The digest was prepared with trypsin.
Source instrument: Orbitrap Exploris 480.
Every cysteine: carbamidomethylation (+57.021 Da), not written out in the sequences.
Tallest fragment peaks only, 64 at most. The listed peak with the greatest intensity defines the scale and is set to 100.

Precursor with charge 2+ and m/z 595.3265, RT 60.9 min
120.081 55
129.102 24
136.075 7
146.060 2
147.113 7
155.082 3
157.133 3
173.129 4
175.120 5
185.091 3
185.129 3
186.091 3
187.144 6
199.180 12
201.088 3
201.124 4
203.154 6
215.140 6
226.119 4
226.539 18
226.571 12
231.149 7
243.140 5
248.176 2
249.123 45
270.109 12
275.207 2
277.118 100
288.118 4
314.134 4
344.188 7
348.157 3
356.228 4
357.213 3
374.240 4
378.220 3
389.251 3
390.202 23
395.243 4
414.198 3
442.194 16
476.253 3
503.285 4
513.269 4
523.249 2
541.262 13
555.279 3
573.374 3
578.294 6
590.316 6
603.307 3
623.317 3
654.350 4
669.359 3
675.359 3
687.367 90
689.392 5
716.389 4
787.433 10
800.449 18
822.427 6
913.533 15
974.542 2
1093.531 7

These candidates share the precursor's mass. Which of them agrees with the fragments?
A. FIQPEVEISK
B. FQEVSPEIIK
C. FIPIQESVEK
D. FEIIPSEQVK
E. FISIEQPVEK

D. In terms of matched b and y ions, the counts are 1 for A, 1 for B, 1 for C, 10 for D and 2 for E.

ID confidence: confident
What each peak is: 120.081 -> Imm-F; 129.102 -> y1-18; 147.113 -> y1; 185.091 -> PS internal; 249.123 -> a2; 277.118 -> b2; 314.134 -> PSE internal; 344.188 -> y6^2+; 356.228 -> y3-18; 357.213 -> y3-17; 374.240 -> y3; 390.202 -> b3; 442.194 -> PSEQ internal; 503.285 -> b4; 541.262 -> PSEQV internal; 590.316 -> y5; 669.359 -> b6-18; 687.367 -> b6; 800.449 -> y7; 913.533 -> y8
Likely interfering peptide: ATDIALEELGR (2+), giving 175.120 -> y1; 288.118 -> b3; 603.307 -> y5; 716.389 -> y6; 787.433 -> y7